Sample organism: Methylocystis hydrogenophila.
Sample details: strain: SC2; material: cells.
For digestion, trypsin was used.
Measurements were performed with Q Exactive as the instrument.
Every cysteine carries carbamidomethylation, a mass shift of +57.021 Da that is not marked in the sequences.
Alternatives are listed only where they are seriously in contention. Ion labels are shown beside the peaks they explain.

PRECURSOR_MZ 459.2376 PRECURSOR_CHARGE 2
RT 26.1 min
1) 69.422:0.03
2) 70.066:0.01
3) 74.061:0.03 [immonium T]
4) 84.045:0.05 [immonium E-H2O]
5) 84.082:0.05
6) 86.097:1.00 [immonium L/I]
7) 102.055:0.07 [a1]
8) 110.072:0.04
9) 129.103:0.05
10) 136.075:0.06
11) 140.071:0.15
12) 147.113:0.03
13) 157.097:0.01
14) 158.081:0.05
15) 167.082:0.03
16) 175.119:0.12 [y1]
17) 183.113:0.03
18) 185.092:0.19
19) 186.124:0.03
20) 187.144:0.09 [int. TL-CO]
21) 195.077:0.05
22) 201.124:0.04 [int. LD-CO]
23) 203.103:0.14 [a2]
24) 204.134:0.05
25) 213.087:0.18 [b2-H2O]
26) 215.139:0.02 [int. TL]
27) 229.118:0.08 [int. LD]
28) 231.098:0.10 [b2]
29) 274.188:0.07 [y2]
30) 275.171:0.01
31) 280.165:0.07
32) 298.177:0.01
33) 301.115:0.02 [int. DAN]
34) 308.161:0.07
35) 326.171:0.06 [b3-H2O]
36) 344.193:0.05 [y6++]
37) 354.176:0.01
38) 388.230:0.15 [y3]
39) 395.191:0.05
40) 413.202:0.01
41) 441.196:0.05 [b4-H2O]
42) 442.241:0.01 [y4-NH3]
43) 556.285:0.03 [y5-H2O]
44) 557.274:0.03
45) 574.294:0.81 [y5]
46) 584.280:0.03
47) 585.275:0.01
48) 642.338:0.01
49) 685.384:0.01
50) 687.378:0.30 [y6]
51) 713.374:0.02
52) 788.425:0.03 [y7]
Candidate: ETLDANVR
Estimated probability: 99%
Molecular formula: C37H64N12O15
Monoisotopic mass: 916.4614 Da
Share of listed intensity explained: 75%
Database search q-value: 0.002
Measured neutral mass: 916.461 Da